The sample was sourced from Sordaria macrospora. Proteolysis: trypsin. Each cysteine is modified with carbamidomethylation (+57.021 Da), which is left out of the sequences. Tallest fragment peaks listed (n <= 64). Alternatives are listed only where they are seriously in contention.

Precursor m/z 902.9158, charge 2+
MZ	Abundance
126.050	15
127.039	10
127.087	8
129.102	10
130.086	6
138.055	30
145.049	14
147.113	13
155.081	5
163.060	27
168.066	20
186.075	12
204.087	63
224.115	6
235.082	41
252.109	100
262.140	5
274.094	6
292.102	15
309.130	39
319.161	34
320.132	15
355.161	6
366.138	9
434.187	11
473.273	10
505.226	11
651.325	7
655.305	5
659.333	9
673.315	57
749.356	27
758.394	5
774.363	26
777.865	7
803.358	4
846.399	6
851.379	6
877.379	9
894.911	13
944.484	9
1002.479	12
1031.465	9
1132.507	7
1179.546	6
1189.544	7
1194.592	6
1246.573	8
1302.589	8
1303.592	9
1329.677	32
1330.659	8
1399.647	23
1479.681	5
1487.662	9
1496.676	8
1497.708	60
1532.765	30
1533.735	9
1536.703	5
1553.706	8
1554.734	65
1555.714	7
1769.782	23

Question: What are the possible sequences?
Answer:
1) NHGPPGGWVETPAADGDK, very strong, 99%

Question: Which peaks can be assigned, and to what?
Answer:
| m/z | ion |
|---|---|
| 127.09 | GP-CO internal |
| 129.10 | y1-H2O |
| 130.09 | y1-NH3 |
| 147.11 | y1 |
| 155.08 | GP internal |
| 224.12 | a2 |
| 235.08 | b2-NH3 |
| 252.11 | b2 |
| 262.14 | y2 |
| 292.10 | b3-NH3 |
| 309.13 | b3 |
| 319.16 | y3 |
| 355.16 | PAAD internal |
| 434.19 | y4 |
| 505.23 | y5 |
| 655.31 | y7-H2O |
| 673.32 | y7 |
| 774.36 | y8 |
| 803.36 | b8 |
| 1002.48 | y10 |
| 1031.47 | b10 |
| 1132.51 | b11 |
| 1302.59 | y13 |
| 1303.59 | y13 iso1 |
| 1399.65 | y14 |
| 1479.68 | y15-NH3 |
| 1536.70 | y16-NH3 |
| 1553.71 | y16 |

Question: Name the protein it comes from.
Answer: Uncharacterized protein (SMACR_06292, A0A8S8ZWH9), residues 48 to 65.